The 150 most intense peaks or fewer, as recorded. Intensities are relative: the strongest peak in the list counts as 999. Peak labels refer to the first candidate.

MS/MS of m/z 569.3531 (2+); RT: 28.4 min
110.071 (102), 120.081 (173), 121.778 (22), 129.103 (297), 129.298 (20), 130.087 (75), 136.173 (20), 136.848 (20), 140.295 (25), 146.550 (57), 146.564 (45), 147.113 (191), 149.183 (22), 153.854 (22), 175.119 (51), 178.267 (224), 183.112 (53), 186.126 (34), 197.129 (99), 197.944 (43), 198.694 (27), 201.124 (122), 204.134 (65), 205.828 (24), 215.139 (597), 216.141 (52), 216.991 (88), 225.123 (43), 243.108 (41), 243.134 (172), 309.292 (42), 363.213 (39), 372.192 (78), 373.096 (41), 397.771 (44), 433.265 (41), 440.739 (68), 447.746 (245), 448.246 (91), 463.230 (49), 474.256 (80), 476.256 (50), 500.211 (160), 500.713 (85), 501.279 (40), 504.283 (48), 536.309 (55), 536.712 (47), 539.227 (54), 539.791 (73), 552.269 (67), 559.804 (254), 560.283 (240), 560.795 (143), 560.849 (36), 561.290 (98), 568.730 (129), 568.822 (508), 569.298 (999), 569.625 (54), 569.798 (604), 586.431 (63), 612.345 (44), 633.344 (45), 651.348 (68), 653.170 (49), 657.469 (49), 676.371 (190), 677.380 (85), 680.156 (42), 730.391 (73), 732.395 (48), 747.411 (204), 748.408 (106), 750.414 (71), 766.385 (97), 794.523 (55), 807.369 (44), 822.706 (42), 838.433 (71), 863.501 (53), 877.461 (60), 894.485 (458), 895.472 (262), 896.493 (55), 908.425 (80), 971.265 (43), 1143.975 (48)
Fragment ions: 147.113 = y1; 586.431 = y5; 657.469 = y6; 794.523 = y7; 397.771 = y7++; 243.134 = b2; 651.348 = b6; 750.414 = b7; 863.501 = b8; 129.103 = y1-H2O; 130.087 = y1-NH3; 225.123 = b2-H2O; 463.230 = b4-H2O; 633.344 = b6-H2O; 215.139 = a2; 110.071 = imm(H); 216.141 = a2 iso1
Sequence: EITHAVVIKK (prob. 0.99)
Molecular formula: C52H92N14O14; Error: -0.1 ppm; Intensity explained: 20%; Order taken from the database: E1-I2

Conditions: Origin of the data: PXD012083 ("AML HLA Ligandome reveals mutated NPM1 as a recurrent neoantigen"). Sample from Homo sapiens. The sample: clinical group: acute myeloid leukemia; extract: HLA-bound peptides (immunoprecipitation). Which protease was used? None; the peptides were measured undigested. Method used for fragmentation: HCD.